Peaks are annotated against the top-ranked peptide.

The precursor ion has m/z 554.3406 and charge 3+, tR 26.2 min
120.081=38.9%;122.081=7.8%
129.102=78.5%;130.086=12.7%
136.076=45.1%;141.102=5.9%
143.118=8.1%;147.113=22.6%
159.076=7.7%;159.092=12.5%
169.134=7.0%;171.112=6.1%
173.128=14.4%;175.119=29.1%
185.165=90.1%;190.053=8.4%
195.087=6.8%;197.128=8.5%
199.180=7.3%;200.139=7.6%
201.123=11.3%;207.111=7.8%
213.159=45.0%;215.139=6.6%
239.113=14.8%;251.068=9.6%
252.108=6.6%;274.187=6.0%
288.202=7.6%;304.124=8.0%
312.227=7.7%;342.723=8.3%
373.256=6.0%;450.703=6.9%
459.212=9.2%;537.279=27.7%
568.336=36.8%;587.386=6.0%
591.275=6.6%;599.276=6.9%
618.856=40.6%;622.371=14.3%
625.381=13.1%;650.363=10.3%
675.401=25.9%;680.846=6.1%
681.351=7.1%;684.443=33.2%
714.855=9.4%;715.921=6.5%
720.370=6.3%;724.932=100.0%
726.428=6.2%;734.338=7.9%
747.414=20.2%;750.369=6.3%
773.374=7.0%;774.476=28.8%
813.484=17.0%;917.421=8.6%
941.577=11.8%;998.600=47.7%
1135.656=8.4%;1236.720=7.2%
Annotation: 175.119 = y1 +R | 274.187 = y2 +V | 373.256 = y3 +V | 587.386 = y5 +TL | 684.443 = y6 +P | 342.723 = y6++ | 813.484 = y7 +E | 941.577 = y8 +K | 998.600 = y9 +G | 1135.656 = y10 +H | 568.336 = y10++ | 618.856 = y11++ +T | 675.401 = y12++ +I | 724.932 = y13++ +V | 774.476 = y14++ +V | 213.159 = b2 +IV | 312.227 = b3 +V | 715.921 = y13-H2O++ | 185.165 = a2 | 195.087 = int. HG | 197.128 = int. IT-H2O | 215.139 = int. IT | 239.113 = int. TH
Ranked matches:
- IVVITHGKEPTLVVR - 99%
Formula: C76H133N21O20
Calculated mass: 1660.0036 Da
Error: -2.2 ppm
Share of listed intensity explained: 53%
Bond coverage: 13 of 14
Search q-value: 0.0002
Neutral mass: 1660.000 Da

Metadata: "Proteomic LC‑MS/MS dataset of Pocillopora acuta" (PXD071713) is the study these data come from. The sample was taken from Pocillopora acuta. Recorded for this sample: material: whole larvae (pool of 10); time: stage 4 settler. The peptides come from proteins digested with trypsin. Data were collected with HCD fragmentation on Q Exactive HF.